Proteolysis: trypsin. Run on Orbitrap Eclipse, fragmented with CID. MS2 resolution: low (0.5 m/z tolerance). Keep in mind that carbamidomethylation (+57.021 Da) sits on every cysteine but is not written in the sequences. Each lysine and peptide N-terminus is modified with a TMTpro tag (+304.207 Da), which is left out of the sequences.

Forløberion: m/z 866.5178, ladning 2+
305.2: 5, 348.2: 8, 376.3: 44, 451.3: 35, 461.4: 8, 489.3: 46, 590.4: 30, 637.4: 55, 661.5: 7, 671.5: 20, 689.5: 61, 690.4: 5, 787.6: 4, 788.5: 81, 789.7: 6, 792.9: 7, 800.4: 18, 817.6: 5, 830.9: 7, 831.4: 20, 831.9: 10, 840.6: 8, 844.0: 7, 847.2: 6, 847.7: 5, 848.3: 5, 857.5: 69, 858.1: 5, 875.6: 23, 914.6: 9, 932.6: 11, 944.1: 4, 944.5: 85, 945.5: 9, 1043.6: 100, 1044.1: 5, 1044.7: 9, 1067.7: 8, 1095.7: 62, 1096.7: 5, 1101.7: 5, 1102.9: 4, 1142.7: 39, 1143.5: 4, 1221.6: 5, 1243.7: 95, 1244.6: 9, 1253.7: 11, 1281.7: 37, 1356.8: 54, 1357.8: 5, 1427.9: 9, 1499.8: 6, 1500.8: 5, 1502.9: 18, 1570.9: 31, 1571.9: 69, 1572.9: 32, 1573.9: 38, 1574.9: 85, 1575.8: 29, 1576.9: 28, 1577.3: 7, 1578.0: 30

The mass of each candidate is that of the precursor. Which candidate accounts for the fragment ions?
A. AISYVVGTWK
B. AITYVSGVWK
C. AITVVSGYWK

Chosen: C (AITVVSGYWK). How many b and y ions does each candidate match? 8 for A, 10 for B and 18 for C.

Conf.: 0.99
Fragment assignments:
* 451.3 = y1
* 637.4 = y2
* 800.4 = y3
* 944.5 = y5
* 1043.6 = y6
* 1142.7 = y7
* 1243.7 = y8
* 1356.8 = y9
* 376.3 = b1
* 489.3 = b2
* 590.4 = b3
* 689.5 = b4
* 788.5 = b5
* 875.6 = b6
* 932.6 = b7
* 1095.7 = b8
* 1281.7 = b9
* 840.6 = y4-NH3
* 671.5 = b4-H2O
* 914.6 = b7-H2O
* 348.2 = a1
* 461.4 = a2
* 661.5 = a4
* 1067.7 = a8
* 1253.7 = a9
* 690.4 = b4 iso1
* 789.7 = b5 iso1
* 945.5 = y5 iso1
* 1096.7 = b8 iso1
* 1143.5 = y7 iso1
* 1244.6 = y8 iso1
* 1357.8 = y9 iso1